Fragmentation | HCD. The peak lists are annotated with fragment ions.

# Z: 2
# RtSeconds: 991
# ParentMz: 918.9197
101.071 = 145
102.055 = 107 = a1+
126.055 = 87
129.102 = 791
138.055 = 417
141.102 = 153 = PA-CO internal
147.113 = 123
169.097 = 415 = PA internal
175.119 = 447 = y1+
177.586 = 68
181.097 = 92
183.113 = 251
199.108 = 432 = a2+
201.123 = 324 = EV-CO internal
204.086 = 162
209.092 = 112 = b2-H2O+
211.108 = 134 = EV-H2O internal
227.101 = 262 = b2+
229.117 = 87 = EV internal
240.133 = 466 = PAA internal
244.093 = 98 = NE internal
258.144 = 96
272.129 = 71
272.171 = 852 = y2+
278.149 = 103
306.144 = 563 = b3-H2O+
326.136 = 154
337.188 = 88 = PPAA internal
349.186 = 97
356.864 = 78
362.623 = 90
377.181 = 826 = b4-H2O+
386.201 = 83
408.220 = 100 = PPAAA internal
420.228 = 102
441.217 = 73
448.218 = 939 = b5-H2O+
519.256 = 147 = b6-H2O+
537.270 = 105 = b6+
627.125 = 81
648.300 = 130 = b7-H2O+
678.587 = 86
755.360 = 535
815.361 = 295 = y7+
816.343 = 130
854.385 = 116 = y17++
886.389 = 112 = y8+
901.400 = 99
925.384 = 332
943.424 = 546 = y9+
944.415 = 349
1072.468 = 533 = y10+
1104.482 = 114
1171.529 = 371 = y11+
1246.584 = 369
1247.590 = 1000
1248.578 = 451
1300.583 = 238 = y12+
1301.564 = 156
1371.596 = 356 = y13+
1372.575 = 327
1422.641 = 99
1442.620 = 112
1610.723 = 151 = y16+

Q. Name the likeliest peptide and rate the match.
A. EPPAAAEVQ[Deamidated]GAGNENEPR - very likely

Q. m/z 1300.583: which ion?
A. That's y12+ at m/z 1300.583, in other words the last 12 residues (EVQGAGNENEPR), charge 1+.

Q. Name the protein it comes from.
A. Na(+)/H(+) exchange regulatory cofactor NHE-RF1 (NHERF1, O14745), residues 121 to 138.

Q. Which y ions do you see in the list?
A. y1, y2, y7, y8, y9, y10, y11, y12, y13, y16 and y17.